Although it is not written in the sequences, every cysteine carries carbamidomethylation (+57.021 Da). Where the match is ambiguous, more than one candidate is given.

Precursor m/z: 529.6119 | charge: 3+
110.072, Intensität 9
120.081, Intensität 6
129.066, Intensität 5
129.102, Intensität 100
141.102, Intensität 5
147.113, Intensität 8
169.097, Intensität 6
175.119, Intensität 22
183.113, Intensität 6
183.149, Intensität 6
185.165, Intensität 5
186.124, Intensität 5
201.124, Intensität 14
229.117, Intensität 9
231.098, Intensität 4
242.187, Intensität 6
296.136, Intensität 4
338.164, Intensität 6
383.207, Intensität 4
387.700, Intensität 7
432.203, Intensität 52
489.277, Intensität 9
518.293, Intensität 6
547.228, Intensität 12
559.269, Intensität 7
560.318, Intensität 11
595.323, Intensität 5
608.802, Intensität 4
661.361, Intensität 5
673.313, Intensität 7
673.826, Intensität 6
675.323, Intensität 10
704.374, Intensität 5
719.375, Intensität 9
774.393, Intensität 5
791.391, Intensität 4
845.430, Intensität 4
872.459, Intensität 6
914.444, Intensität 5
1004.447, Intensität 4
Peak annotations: 175.119 = y1, 242.187 = b2, 338.164 = y5^2, 387.700 = y6^2, 432.203 = y3, 547.228 = y4, 559.269 = y9^2, 608.802 = y10^2, 675.323 = y5, 774.393 = y6, 1004.447 = y8
Matches: {"LKEVLDDVKDPCR": 0.99}
PTMs: only the fixed ones | Calculated mass: 1585.8134 Da | Mass error: +0.3 ppm | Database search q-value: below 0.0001 | Order not shown by the fragments: L1-K2, P11-C12

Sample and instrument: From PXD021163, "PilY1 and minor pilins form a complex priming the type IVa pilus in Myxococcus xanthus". The sample material stems from Myxococcus xanthus DK 1622. Sample conditions: strain: DK1622 derivative. The protease used was trypsin. These spectra were measured on Q Exactive.